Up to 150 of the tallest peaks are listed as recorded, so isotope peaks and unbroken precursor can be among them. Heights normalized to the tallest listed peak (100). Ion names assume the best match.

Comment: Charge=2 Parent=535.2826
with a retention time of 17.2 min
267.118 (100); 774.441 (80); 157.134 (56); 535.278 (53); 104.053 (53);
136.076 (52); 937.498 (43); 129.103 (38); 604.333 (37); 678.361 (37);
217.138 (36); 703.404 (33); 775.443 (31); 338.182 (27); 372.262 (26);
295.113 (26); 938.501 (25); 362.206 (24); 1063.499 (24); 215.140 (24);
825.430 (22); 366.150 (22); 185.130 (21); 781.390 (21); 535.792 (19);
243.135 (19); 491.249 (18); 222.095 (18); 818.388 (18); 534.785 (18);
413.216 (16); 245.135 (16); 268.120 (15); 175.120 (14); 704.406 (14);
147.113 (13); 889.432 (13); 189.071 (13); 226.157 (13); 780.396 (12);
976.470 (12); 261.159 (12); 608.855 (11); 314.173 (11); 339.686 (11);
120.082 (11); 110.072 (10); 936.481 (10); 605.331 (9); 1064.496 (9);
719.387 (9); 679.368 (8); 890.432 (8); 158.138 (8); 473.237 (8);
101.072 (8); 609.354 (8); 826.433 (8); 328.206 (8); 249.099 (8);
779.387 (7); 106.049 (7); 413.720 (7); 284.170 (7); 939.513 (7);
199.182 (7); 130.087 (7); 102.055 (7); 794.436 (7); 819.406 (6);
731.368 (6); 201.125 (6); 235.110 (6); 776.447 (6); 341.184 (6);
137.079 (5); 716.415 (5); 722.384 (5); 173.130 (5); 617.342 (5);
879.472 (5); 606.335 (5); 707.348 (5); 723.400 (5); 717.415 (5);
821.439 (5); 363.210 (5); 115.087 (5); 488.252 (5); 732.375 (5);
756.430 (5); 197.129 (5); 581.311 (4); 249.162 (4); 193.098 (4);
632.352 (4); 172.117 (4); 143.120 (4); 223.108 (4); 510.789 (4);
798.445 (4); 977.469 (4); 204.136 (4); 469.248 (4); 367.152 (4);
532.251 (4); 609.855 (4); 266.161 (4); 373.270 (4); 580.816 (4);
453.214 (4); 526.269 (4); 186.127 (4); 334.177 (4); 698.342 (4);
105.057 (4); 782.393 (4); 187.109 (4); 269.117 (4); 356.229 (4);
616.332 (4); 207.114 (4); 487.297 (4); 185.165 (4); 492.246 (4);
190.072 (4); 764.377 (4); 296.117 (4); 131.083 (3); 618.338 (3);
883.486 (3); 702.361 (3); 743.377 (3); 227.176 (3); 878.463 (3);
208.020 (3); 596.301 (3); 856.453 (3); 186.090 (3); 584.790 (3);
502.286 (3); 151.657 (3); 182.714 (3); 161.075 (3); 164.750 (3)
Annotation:
y1 147.113
y2 204.136
y3 261.159
y4 362.206
y5 491.249
y6 604.333
y7 703.404
y8 774.441
y9 937.498
b2 295.113
b3 366.150
b6 707.348
y1-H2O 129.103
y1-NH3 130.087
y2-H2O 186.127
y2-NH3 187.109
y5-H2O 473.237
y8-H2O 756.430
a2 267.118
YA-CO internal 207.114
IE-CO internal 215.140
YA internal 235.110
IE internal 243.135
YAV internal 334.177
immonium E 102.055
immonium M 104.053
immonium Y 136.076
immonium M M+1 105.057
immonium Y M+1 137.079
a2 M+1 268.120
b2 M+1 296.117
y4 M+1 363.210
b3 M+1 367.152
y6 M+1 605.331
y6 M+2 606.335
y7 M+1 704.406
y8 M+1 775.443
y8 M+2 776.447
y9 M+1 938.501
Shortlist:
1) MYAVIETGGK picked at isotope +1 (90%)
Modified residues: none
Chemical formula: C47H77N11O15S
Monoisotopic mass: 1067.5321 Da
Precursor neutral mass: 1068.551 Da (M+1 peak)
Order taken from the database: none
Further peaks fit a co-eluting peptide: MIFPKDYR (2+), giving y1 175.120, b2 245.135, y2 338.182, y3 453.214, y4 581.311, y5 678.361, b6 732.375, y6 825.430

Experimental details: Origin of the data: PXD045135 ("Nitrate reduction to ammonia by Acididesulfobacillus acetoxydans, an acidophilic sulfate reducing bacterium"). Derived from Acididesulfobacillus acetoxydans. The sample was digested using trypsin. Run on Orbitrap Exploris 480, fragmented with HCD.